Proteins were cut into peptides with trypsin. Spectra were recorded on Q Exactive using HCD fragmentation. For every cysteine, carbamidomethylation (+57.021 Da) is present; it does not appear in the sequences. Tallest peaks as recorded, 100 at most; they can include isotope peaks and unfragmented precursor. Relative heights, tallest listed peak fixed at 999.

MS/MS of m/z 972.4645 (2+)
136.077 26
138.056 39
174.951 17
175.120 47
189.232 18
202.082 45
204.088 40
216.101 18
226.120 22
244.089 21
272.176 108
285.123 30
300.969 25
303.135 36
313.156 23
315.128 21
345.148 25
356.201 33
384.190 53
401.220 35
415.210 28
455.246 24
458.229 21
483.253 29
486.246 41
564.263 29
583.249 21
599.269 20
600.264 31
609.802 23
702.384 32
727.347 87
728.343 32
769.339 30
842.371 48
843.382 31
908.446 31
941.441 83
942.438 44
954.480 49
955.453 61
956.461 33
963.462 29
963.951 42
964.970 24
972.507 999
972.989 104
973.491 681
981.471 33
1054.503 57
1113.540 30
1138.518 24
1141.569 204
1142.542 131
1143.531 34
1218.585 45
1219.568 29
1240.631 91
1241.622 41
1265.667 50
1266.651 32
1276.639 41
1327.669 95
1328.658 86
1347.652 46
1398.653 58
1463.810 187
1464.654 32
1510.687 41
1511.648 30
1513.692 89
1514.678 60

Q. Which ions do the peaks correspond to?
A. 175.120 y1 +R, 272.176 y2 +P, 401.220 y3 +E, 727.347 y5 +YY, 842.371 y6 +D, 941.441 y7 +V, 1054.503 y8 +I, 1141.569 y9 +S, 1240.631 y10 +V, 1327.669 y11 +S, 1513.692 y13 +DA, 202.082 b2 +SN, 303.135 b3 +T, 384.190 y3-17, 285.123 b3-18, 963.462 precursor-18^2, 963.951 precursor-17^2, 216.101 internal-NT, 136.077 Y immonium, 843.382 y6 isotope, 942.438 y7 isotope

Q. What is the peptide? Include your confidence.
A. SNTQDASVSIVDYYEPR
Match confidence: 99%

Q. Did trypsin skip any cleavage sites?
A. No missed cleavages.

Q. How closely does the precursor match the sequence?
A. The error is +12.1 ppm relative to the theoretical m/z of 972.4527.

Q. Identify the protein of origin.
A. CD109 antigen (CD109, Q6YHK3), residues 1372 to 1388.